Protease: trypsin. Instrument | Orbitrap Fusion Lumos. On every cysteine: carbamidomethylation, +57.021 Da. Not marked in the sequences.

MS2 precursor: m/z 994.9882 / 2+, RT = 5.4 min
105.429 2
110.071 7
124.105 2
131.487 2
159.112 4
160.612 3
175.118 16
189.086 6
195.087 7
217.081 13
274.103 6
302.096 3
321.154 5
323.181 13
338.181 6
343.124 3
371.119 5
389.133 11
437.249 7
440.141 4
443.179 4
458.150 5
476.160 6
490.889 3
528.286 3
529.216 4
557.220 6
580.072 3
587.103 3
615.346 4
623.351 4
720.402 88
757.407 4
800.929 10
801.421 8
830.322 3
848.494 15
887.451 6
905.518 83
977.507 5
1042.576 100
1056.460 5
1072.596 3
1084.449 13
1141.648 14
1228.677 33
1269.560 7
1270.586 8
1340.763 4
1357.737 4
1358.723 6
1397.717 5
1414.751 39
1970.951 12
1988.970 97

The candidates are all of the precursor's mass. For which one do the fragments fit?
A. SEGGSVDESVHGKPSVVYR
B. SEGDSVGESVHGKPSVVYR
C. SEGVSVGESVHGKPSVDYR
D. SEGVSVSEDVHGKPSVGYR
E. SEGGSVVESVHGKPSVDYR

B = SEGDSVGESVHGKPSVVYR.

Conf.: near certain, 99%
Explained peaks: 175.118 = y1; 338.181 = y2; 437.249 = y3; 623.351 = y5; 720.402 = y6; 848.494 = y7; 905.518 = y8; 1042.576 = y9; 1141.648 = y10; 1228.677 = y11; 1414.751 = y13; 757.407 = y14++; 800.929 = y15++; 217.081 = b2; 274.103 = b3; 389.133 = b4; 476.160 = b5; 1084.449 = b11; 1269.560 = b13; 321.154 = y2-NH3; 1397.717 = y13-NH3; 371.119 = b4-H2O; 458.150 = b5-H2O; 557.220 = b6-H2O; 830.322 = b9-H2O; 189.086 = a2; 1056.460 = a11; 1988.970 = parent; 195.087 = internal HG; 302.096 = internal EGD; 323.181 = internal HGK; 110.071 = Imm-H